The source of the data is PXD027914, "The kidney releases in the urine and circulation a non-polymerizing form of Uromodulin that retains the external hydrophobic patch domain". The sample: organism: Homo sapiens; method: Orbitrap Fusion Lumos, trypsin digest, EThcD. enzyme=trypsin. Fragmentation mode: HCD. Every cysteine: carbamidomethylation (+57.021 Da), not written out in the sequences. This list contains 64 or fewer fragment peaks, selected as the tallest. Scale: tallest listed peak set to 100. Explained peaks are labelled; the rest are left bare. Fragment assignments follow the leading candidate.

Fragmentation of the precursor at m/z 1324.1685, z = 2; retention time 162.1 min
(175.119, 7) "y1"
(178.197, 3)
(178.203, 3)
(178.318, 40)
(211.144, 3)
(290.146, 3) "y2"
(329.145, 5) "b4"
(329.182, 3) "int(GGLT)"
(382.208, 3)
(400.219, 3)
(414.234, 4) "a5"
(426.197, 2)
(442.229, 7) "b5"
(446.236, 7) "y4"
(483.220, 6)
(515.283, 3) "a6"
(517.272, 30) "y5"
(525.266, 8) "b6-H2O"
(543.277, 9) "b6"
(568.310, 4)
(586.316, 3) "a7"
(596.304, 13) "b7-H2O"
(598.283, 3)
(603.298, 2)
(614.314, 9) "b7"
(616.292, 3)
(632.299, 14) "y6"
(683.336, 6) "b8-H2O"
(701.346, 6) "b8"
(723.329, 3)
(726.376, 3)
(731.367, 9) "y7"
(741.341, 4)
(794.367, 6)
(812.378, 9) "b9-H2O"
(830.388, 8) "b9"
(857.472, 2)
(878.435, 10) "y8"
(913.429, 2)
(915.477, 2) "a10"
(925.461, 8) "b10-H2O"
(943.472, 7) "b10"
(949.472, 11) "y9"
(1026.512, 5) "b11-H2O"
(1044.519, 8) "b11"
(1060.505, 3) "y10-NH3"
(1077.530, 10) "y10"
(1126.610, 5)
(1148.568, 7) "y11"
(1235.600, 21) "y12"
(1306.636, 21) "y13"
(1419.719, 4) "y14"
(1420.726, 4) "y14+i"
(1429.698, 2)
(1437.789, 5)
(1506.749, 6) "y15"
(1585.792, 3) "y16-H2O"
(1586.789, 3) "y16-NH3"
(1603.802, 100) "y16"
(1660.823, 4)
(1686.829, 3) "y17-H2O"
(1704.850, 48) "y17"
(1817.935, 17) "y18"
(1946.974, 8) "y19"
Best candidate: DVGGLTASEITPSLASAQAFVDAGVDR, probability 99%
Mods: none; Calculated mass: 2646.3137 Da; Error: +3.3 ppm; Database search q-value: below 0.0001; Observed mass: 2646.322 Da; Order taken from the database: D1-G4, G24-V25